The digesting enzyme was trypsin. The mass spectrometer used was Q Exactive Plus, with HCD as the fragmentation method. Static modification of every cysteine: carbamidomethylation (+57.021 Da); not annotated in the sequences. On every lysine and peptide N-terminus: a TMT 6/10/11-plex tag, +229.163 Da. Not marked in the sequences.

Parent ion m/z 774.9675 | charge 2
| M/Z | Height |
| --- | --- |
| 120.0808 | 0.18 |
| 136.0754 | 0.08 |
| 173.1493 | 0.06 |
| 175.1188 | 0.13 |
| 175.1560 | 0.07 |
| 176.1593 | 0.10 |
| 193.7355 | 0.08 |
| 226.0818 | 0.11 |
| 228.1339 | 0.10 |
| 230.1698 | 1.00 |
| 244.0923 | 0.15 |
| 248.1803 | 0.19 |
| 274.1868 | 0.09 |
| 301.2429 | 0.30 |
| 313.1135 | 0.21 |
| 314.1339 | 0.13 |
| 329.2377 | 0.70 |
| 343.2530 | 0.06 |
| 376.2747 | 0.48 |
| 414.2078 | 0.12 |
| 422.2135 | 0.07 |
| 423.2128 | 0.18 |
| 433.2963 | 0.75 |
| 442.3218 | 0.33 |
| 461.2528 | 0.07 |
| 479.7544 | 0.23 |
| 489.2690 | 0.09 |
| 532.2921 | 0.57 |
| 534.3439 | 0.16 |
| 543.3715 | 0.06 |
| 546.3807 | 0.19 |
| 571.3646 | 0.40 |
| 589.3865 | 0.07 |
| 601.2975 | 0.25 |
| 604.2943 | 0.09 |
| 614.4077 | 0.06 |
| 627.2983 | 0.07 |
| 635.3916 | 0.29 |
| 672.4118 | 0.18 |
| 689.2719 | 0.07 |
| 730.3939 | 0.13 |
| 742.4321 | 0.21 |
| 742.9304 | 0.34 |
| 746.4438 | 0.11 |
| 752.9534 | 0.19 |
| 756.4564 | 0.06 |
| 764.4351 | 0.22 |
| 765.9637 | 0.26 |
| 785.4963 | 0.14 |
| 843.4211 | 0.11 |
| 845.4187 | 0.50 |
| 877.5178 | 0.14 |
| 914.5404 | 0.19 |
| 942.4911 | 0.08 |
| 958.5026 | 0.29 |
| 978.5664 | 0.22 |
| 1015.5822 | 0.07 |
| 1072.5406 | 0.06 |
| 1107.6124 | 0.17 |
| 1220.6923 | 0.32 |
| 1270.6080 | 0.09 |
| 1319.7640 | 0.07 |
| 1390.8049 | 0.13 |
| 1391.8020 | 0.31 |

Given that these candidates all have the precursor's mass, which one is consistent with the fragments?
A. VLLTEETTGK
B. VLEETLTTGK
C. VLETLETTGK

Answer: C (VLETLETTGK).

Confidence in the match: 0.99
Annotated peaks: 230.1698 = whole tag; 301.2429 = a(1); 329.2377 = b(1); 376.2747 = y(1); 433.2963 = y(2); 442.3218 = b(2); 534.3439 = y(3); 543.3715 = a(3); 571.3646 = b(3); 635.3916 = y(4); 672.4118 = b(4); 764.4351 = y(5); 765.9637 = p-H2O^2; 785.4963 = b(5); 877.5178 = y(6); 914.5404 = b(6); 978.5664 = y(7); 1015.5822 = b(7); 1107.6124 = y(8); 1220.6923 = y(9)